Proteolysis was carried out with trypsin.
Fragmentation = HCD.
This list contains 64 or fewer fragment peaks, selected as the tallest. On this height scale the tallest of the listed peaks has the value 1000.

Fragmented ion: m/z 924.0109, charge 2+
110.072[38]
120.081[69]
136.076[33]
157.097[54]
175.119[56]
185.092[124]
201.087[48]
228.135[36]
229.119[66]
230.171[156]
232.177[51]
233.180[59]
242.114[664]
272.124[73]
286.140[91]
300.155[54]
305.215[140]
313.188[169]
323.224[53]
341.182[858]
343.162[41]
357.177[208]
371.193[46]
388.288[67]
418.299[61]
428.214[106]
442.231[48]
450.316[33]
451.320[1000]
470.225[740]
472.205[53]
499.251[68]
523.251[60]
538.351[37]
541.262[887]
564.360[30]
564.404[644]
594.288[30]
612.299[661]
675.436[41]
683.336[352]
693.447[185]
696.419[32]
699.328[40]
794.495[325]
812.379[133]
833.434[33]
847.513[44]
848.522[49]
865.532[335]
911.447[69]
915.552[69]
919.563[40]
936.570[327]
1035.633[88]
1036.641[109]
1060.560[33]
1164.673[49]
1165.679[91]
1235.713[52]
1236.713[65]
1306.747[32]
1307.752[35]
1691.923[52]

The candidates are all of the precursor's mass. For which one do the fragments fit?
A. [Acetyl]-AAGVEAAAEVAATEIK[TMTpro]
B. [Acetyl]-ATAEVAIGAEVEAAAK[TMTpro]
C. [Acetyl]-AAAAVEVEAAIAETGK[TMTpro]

Answer: A

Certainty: 0.99
Peak annotations: 451.320 y1 | 541.262 b6 | 341.182 b4 | 470.225 b5 | 242.114 b3 | 612.299 b7 | 564.404 y2 | 683.336 b8 | 865.532 y5 | 936.570 y6 | 794.495 y4 | 357.177 int AGVE | 693.447 y3 | 313.188 a4 | 305.215 whole tag | 812.379 b9 | 185.092 b2 | 1036.641 y7+i | 286.140 int GVE | 1035.633 y7 | 272.124 int EAA | 911.447 b10 | 229.119 int VE | 1236.713 y9+i | 523.251 b6-H2O | 157.097 a2 | 300.155 int VEA | 1235.713 y9 | 1164.673 y8 | 201.087 int EA | 442.231 a5 | 371.193 int VEAA | 343.162 int EAAA | 675.436 y3-H2O | 228.135 int AGV | 1307.752 y10+i | 1306.747 y10 | 594.288 b7-H2O